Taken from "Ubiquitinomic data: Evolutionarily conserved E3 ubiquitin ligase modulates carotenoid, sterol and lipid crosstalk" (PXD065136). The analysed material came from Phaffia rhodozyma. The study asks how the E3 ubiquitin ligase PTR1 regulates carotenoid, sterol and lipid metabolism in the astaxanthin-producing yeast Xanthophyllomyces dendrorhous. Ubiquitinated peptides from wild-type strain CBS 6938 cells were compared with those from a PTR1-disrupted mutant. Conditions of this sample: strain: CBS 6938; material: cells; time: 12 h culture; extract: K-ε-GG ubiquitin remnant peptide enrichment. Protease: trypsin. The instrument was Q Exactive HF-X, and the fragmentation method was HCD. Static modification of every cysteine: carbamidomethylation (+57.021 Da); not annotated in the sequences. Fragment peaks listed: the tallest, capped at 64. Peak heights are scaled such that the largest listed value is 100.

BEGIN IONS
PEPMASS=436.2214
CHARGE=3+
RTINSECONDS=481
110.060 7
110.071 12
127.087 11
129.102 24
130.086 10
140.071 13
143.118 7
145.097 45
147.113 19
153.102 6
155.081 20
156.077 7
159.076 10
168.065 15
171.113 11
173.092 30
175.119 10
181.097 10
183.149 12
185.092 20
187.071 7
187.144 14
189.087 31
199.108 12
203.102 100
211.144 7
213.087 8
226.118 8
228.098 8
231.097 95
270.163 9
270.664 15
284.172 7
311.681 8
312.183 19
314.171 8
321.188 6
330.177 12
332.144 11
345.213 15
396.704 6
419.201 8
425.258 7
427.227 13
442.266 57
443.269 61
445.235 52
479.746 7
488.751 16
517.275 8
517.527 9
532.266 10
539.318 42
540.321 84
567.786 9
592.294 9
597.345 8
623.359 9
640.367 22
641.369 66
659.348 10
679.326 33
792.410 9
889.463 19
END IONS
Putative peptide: ATASSPLSGNHHK, probability 99%
PTMs: none; Elemental formula: C54H87N19O19; Precursor mass error: -0.1 ppm; Intensity explained: 27%; Cleavages seen: 9 of 12; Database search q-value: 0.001; From protein: Sulfide:quinone oxidoreductase, mitochondrial (A0A0F7SFF2); Specificity: one end was not made by the enzyme; Order taken from the database: A1-T2, G9-H11
Fragment assignments: 110.071 imm(H); 129.102 y1-H2O; 130.086 y1-NH3; 145.097 a2; 147.113 y1; 155.081 b2-H2O; 173.092 b2; 226.118 b3-H2O; 284.172 y2; 445.235 y8²⁺; 479.746 y9-H2O²⁺; 488.751 y9²⁺; 532.266 y10²⁺; 567.786 y11²⁺; 592.294 y5; 679.326 y6; 792.410 y7; 889.463 y8